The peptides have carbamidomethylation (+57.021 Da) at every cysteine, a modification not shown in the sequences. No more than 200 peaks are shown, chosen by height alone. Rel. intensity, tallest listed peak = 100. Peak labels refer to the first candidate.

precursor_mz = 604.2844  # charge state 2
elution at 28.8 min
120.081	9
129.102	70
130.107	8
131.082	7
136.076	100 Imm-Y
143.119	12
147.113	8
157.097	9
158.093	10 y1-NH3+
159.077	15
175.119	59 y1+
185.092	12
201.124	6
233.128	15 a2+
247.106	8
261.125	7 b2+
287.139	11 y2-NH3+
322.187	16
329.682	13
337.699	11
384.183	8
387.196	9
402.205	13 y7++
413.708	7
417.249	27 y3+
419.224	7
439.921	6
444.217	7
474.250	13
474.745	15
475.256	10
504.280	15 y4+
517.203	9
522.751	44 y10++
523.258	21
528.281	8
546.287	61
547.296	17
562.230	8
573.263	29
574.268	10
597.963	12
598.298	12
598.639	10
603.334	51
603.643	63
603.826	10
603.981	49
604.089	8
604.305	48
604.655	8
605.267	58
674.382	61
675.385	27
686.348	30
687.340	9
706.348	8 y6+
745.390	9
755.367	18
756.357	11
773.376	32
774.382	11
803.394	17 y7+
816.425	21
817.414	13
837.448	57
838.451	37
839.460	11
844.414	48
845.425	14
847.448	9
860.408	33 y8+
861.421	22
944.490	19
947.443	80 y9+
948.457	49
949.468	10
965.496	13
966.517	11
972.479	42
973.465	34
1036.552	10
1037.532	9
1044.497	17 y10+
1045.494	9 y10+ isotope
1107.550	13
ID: YPSGPSDSLER - 99%
Intensity explained: 25% | Precursor neutral mass: 1206.554 Da
Likely interfering peptide: ASREELSAQYKELER, 3+, precursor 603.64. Ions: b2+ 159.077, y4+ 546.287, b5+ 573.263, y5+ 674.382, b6+ 686.348, y6+ 837.448, b8+ 844.414, b9+ 972.479, y8+ 1036.552

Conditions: The peptides come from proteins digested with trypsin. The measurements were made on Q Exactive HF.